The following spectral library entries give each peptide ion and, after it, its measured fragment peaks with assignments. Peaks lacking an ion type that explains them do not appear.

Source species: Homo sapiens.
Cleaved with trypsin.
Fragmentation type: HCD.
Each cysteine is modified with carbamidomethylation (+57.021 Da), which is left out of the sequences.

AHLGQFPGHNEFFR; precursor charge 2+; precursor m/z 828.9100
120.081 = 139 "F immonium"
175.119 = 136 "y1"
181.109 = 117 "a2"
209.104 = 999 "b2"
223.157 = 48 "int(HL-28)"
251.150 = 113 "int(HL)"
299.172 = 117 "int(LGQ)"
304.178 = 66 "b3-18"
322.188 = 355 "b3"
379.210 = 48 "b4"
469.255 = 46 "y3"
507.268 = 61 "b5"
626.340 = 46 "a6"
654.338 = 69 "b6"
906.430 = 70 "y7"
986.451 = 44 "y8-17"
1003.476 = 655 "y8"
1150.546 = 171 "y9"
1335.631 = 327 "b12"
1448.722 = 182 "y12"
Reliability: near certain, 99%